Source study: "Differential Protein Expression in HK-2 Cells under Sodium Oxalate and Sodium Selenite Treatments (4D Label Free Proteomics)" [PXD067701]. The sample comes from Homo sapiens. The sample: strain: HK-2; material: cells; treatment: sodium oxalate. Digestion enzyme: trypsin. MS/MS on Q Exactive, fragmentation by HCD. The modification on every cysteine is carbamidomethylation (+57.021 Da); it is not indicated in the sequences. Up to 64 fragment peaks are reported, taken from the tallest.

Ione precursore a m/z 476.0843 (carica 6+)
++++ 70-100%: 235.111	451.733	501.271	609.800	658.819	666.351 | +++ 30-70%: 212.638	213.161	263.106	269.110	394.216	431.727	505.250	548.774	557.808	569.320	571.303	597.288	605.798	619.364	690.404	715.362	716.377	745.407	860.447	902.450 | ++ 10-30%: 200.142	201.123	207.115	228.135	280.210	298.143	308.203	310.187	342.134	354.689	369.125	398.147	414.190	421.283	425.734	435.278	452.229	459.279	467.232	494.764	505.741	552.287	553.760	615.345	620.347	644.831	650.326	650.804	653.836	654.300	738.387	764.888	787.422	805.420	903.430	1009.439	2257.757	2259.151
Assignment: MHEQQFAHPPLLVLNSFGPHGMHVK
Estimated confidence: 99%
Calculated monoisotopic mass: 2850.4210 Da
Bond coverage: 15 of 24
Source protein: Suppressor of SWI4 1 homolog (PPAN, Q9NQ55)
Measured neutral mass: 2850.462 Da
Order not fixed by the main ion series: M1-H2, Q4-H8, P10-L11, G21-V24
Peak identities: b(2)+ = 269.110, y(6)++ = 354.689, b(3)+ = 398.147, int PPLL = 421.283, y(8)++ = 431.727, y(9)++ = 505.250, y(10)++ = 548.774, b(9)++ = 553.760, y(5)+ = 571.303, y(11)-NH3++ = 597.288, y(11)++ = 605.798, y(12)-NH3++ = 653.836, b(11)++ = 658.819, b(12)++ = 715.362, b(13)++ = 764.888, y(7)+ = 805.420, b(24)+++ = 902.450, b(8)+ = 1009.439